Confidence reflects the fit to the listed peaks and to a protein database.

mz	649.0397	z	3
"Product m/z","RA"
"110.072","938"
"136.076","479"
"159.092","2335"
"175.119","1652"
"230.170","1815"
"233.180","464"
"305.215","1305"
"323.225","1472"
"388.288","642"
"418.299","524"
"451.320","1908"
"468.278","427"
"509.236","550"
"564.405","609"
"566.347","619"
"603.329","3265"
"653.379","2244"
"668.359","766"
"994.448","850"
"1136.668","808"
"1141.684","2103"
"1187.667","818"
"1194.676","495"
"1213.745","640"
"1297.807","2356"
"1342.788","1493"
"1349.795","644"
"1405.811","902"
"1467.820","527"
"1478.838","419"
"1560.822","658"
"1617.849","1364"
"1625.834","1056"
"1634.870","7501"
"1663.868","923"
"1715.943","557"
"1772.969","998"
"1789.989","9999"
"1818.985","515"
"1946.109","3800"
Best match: (+304.21)-YEALK(+304.21)EPMVTR (0.90)
Formula: C75[13C]14H147N17[15N]4O24S
Calculated monoisotopic mass: 1944.1000 Da
Share of listed intensity explained: 16%
Cleavages seen: 5 of 10
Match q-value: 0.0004
From protein: Spectrin alpha chain, non-erythrocytic 1 (SPTAN1, A0A9F2WB58)
Location: 778-788
Taxon: Python bivittatus
Stretches of unproven order: E2-A3, L4-K5, P7-T10
What each peak is: imm Y at 136.08, y1+ at 175.12, cleaved tag at 305.22, b1+ at 468.28, y5+ at 603.33, b3+ at 668.36, b5+ at 1213.75, b6+ at 1342.79

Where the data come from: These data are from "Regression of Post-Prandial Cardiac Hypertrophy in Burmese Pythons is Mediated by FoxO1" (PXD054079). The analysed material came from Python bivittatus. Sample conditions: material: heart ventricle tissue; mixed: pooled feeding timepoints (TMT multiplex). For digestion, trypsin was used. Source instrument: Q Exactive HF-X. The peak lists were processed by MaxQuant, which moves fragments of known charge to their 1+ m/z.